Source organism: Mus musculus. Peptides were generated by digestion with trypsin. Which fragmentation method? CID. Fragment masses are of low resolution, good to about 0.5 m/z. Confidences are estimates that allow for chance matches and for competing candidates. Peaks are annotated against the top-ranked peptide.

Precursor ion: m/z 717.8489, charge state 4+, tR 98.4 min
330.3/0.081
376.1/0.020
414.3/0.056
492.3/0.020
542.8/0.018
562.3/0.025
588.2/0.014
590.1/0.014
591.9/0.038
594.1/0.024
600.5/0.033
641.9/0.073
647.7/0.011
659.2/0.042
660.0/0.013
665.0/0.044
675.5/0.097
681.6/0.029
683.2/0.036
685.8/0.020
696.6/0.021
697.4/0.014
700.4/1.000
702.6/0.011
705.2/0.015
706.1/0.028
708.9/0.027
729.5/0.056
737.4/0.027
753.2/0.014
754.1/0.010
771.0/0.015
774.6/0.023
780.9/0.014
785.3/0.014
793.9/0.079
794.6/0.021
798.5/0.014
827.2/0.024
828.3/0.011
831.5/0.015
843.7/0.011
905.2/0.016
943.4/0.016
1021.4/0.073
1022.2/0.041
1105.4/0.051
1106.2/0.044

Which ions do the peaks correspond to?
  562.3 y2 +WK(tmt)
  659.2 y3 +P
  330.3 y3²⁺
  827.2 y5 +PA
  414.3 y5²⁺
  492.3 y6²⁺ +R
  729.5 y10²⁺
  793.9 y11²⁺ +E
  594.1 b3 +(tmt)-SYN
  706.1 b10²⁺
  1021.4 b15²⁺
  1105.4 b17²⁺ +PA
  660.0 y3 isotope
  828.3 y5 isotope

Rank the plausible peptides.
(tmt)-SYNPFDDDVEEEDTRPAPWK(tmt)
How sure: near certain, 99%

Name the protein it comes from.
Synaptosomal-associated protein 29 (Snap29, Q9ERB0), residues 7 to 26.